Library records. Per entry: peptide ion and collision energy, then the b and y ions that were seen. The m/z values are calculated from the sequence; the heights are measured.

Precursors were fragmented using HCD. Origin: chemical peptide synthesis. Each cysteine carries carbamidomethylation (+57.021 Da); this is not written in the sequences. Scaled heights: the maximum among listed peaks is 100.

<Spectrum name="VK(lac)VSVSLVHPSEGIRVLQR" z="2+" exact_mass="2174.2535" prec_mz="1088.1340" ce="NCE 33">
<mz_values>175.119 300.192 486.292 585.361 672.393 785.477 884.545 1291.723 1390.791 1590.907 1876.076</mz_values>
<intensity_values>17 65 3 14 4 10 7 100 71 30 21</intensity_values>
<ion>"y1" "b2" "b4" "b5" "b6" "b7" "b8" "y11" "y12" "y14" "y17"</ion>
</Spectrum>

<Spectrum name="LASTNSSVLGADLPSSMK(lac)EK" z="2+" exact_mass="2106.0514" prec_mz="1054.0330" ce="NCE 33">
<mz_values>147.113 185.128 476.271 607.312 694.344 781.376 878.429 991.513 1106.540 1177.577 1234.598 1347.682 1446.751 1533.783 1620.815</mz_values>
<intensity_values>10 7 24 14 17 6 100 32 26 10 71 53 9 17 8</intensity_values>
<ion>"y1" "b2" "y3" "y4" "y5" "y6" "y7" "y8" "y9" "y10" "y11" "y12" "y13" "y14" "y15"</ion>
</Spectrum>

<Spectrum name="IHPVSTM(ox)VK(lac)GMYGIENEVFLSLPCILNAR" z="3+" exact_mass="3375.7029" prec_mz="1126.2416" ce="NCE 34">
<mz_values>175.119 246.156 251.150 318.179 360.199 447.271 473.283 534.303 569.800 586.367 635.320 716.852 745.363 782.387 801.905 866.426 881.455 923.447 987.969 1081.571 1138.593 1269.633 1432.696 1489.718 1602.802 1632.317 1731.844</mz_values>
<intensity_values>67 12 100 7 29 21 48 7 28 22 8 8 30 23 17 18 38 15 48 80 42 73 37 43 26 28 10</intensity_values>
<ion>"y1" "y2" "b2" "b6²⁺" "y3" "b4" "y4" "b5" "b10²⁺" "y5" "b11²⁺" "b12²⁺" "b13²⁺" "b7" "b14²⁺" "b15²⁺" "b8" "b16²⁺" "b17²⁺" "b9" "b10" "b11" "b12" "b13" "b14" "y28²⁺" "b15"</ion>
</Spectrum>

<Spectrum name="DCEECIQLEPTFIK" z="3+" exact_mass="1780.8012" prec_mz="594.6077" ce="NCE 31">
<mz_values>147.113 260.197 276.065 303.186 405.107 407.265 534.150 544.821 605.366 694.181 734.408 847.492 935.323 975.551</mz_values>
<intensity_values>100 16 34 17 27 19 33 6 88 63 46 75 7 16</intensity_values>
<ion>"y1" "y2" "b2" "y5²⁺" "b3" "y3" "b4" "y9²⁺" "y5" "b5" "y6" "y7" "b7" "y8"</ion>
</Spectrum>

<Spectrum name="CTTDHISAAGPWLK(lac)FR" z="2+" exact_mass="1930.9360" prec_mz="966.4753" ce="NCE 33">
<mz_values>175.119 322.187 522.303 635.388 727.899 918.520 975.541 1046.578 1117.615 1204.647 1317.731 1454.790 1569.817 1670.865</mz_values>
<intensity_values>17 5 6 6 5 11 22 24 21 100 34 6 3 3</intensity_values>
<ion>"y1" "y2" "y3" "y4" "y12²⁺" "y6" "y7" "y8" "y9" "y10" "y11" "y12" "y13" "y14"</ion>
</Spectrum>

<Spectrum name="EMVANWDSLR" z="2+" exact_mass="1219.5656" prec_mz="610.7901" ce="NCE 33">
<mz_values>175.119 261.090 288.203 338.674 360.159 375.235 431.196 490.262 676.341 790.384 861.421 960.490 1091.530</mz_values>
<intensity_values>17 37 4 1 6 30 1 23 36 57 100 52 1</intensity_values>
<ion>"y1" "b2" "y2" "y5²⁺" "b3" "y3" "b4" "y4" "y5" "y6" "y7" "y8" "y9"</ion>
</Spectrum>

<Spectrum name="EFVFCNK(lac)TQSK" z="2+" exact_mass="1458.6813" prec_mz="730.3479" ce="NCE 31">
<mz_values>147.113 234.145 277.118 332.187 362.203 376.187 463.251 523.255 542.758 663.367 777.410 797.329 937.441</mz_values>
<intensity_values>42 28 100 12 47 17 52 9 2 24 38 9 5</intensity_values>
<ion>"y1" "y2" "b2" "y5²⁺" "y3" "b3" "y4" "b4" "y8²⁺" "y5" "y6" "b6" "y7"</ion>
</Spectrum>

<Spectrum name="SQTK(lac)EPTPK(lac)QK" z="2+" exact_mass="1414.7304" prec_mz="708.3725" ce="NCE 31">
<mz_values>147.113 216.098 275.171 317.146 385.724 471.232 475.287 517.262 550.303 572.340 600.827 646.304 673.388 743.357 770.441 844.405 899.483 1099.599 1200.647 1269.632</mz_values>
<intensity_values>21 74 7 18 2 4 4 4 15 81 1 11 6 1 100 3 30 17 40 1</intensity_values>
<ion>"y1" "b2" "y2" "b3" "y6²⁺" "b8²⁺" "y3" "b4" "y8²⁺" "y4" "y9²⁺" "b5" "y5" "b6" "y6" "b7" "y7" "y8" "y9" "b10"</ion>
</Spectrum>

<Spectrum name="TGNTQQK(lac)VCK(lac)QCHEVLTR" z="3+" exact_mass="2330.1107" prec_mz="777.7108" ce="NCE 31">
<mz_values>159.076 175.119 273.119 276.167 374.167 377.714 389.251 415.704 457.729 488.319 502.226 521.759 617.362 630.284 709.341 754.421 830.400 851.424 922.407 1028.483 1030.007 1079.007 1087.028</mz_values>
<intensity_values>67 77 100 62 67 5 71 5 3 48 39 1 61 24 11 57 9 2 1 90 9 14 31</intensity_values>
<ion>"b2" "y1" "b3" "y2" "b4" "y6²⁺" "y3" "b7²⁺" "y7²⁺" "y4" "b5" "y8²⁺" "y5" "b6" "b11²⁺" "y6" "b7" "y12²⁺" "b14²⁺" "b16²⁺" "y15²⁺" "b17²⁺" "y16²⁺"</ion>
</Spectrum>

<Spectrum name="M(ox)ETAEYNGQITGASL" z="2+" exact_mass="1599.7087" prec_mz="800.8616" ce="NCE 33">
<mz_values>132.102 219.134 277.085 290.171 378.133 448.240 578.213 741.276 855.319 912.340 1040.399</mz_values>
<intensity_values>20 100 37 11 15 16 33 13 10 9 36</intensity_values>
<ion>"y1" "y2" "b2" "y3" "b3" "y5" "b5" "b6" "b7" "b8" "b9"</ion>
</Spectrum>